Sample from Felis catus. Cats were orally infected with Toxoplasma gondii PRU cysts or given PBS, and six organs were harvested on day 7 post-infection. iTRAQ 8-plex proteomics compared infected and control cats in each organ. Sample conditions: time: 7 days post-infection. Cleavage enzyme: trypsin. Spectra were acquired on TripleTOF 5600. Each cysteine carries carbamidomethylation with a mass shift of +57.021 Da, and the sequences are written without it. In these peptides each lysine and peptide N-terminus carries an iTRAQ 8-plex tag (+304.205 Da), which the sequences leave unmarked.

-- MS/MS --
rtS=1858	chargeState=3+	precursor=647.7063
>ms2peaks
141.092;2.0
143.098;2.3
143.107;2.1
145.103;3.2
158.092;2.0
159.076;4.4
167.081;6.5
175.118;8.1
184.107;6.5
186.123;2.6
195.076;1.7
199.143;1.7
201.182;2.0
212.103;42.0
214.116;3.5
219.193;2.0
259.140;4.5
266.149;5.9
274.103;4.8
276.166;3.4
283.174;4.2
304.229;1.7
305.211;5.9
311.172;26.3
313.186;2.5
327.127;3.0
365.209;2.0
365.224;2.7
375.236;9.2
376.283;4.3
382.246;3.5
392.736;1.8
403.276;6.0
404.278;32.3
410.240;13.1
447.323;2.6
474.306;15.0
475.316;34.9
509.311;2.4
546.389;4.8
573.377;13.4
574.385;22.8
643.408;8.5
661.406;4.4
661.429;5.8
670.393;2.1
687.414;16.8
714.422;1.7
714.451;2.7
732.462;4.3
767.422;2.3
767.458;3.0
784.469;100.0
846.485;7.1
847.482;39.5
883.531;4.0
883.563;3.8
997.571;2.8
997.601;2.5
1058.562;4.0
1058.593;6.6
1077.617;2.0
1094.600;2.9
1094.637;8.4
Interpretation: VAVSADPNVPNVVVTR
Estimated probability: 99%
Formula: C78[13C]7H145N24[15N]O26 | Calculated monoisotopic mass: 1940.0998 Da | Matched intensity: 85% | From protein: Rho GDP-dissociation inhibitor 1 (ARHGDIA, A0ABI7YR66) | Organism: Felis catus | Order not fixed by the main ion series: none
What each peak is:
158.092	y1-NH3
159.076	SA internal
175.118	y1
184.107	PN-CO internal
199.143	VV internal
212.103	PN internal
259.140	y2-NH3
274.103	SAD internal
276.166	y2
305.211	cleaved tag
311.172	PNV internal
313.186	NVV internal
327.127	DPN internal
375.236	y3
376.283	a1
392.736	y7 2+
404.278	b1
410.240	VPNV internal
447.323	a2
474.306	y4
475.316	b2
509.311	PNVVV internal
546.389	a3
573.377	y5
574.385	b3
643.408	b4-H2O
661.429	b4
670.393	y6-NH3
687.414	y6
714.451	b5-H2O
732.462	b5
784.469	y7
847.482	b6
883.531	y8
997.571	y9
1058.593	b8
1077.617	y10-NH3
1094.637	y10